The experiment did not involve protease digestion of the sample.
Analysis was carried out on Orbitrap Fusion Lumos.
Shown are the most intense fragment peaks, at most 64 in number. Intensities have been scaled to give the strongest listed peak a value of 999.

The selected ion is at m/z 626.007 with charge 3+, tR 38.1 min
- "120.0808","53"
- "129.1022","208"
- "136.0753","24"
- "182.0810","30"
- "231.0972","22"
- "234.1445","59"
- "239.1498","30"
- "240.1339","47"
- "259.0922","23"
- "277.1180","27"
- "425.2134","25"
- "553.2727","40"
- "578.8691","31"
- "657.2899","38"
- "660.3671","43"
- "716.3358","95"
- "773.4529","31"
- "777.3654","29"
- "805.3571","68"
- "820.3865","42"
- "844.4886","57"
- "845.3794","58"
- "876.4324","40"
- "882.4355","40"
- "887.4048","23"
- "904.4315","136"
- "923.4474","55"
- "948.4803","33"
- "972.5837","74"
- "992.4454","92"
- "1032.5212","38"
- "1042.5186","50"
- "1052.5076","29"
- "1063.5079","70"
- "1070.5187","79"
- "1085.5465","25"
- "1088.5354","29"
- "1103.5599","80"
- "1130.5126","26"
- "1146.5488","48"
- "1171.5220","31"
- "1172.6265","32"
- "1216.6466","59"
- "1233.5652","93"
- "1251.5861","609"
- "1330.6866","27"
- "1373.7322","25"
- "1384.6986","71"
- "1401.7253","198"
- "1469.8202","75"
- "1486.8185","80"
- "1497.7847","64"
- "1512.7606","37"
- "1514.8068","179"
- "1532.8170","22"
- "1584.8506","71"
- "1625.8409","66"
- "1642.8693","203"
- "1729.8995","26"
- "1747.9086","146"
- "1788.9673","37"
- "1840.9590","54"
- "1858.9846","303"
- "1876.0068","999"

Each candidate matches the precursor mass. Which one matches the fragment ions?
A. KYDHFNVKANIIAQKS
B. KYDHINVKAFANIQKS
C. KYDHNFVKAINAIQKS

C, KYDHNFVKAINAIQKS. b and y ions that find a matching peak: 14 for A, 9 for B and 17 for C.

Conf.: 0.99
Explained peaks: 1876.0068: prec; 1642.8693: b14; 1401.7253: b12; 1514.8068: b13; 1747.9086: y15; 904.4315: b7; 1486.8185: a13; 1103.5599: b9; 1469.8202: y13; 972.5837: y9; 1384.6986: b12-NH3; 1584.8506: y14; 805.3571: b6; 1625.8409: b14-NH3; 1497.7847: b13-NH3; 234.1445: y2; 1216.6466: b10; 844.4886: y8; 120.0808: F immonium; 660.3671: y6; 876.4324: a7; 1032.5212: b8; 773.4529: y7; 777.3654: a6; 1330.6866: b11; 1729.8995: y15-H2O; 1085.5465: b9-H2O; 1373.7322: a12; 136.0753: Y immonium; 887.4048: b7-NH3
Looks chimeric with: EEFEYQRSY, 2+, precursor 625.77. Ions: 182.0810: y1; 259.0922: b2; 425.2134: y3; 553.2727: y4; 716.3358: y5; 845.3794: y6; 992.4454: y7